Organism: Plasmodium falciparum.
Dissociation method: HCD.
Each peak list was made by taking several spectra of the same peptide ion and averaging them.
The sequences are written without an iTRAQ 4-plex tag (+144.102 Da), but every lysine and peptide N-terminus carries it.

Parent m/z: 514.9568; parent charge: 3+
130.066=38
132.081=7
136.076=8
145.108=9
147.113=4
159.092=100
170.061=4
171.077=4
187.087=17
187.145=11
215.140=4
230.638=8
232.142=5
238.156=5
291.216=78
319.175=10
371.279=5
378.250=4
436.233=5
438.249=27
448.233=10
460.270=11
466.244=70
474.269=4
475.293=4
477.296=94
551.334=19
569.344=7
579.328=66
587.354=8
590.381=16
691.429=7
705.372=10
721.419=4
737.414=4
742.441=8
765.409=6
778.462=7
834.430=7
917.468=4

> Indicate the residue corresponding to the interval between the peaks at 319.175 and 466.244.
The residue mass of phenylalanine (F) is 147.068, which matches the gap of 147.069.

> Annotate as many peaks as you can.
y1 291.22; y2 477.30; y3 590.38; y4 691.43; y5 778.46; b1 232.14; b2 319.18; b3 466.24; b4 579.33; b5 765.41; y2-NH3 460.27; y2-NH3^2+ 230.64; b3-H2O 448.23; b6-H2O 834.43; a3 438.25; a4 551.33; a5 737.41; internal TL-CO 187.15; internal TL 215.14; Imm-W 159.09; cleaved tag 145.11

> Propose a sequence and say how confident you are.
SSFLWSTLWK 99%

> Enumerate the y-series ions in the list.
y1, y2, y3, y4 and y5.

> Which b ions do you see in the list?
b1, b2, b3, b4 and b5.

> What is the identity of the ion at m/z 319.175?
The peak at m/z 319.175 comes from b2, that is, the first 2 residues (SS), charge 1+.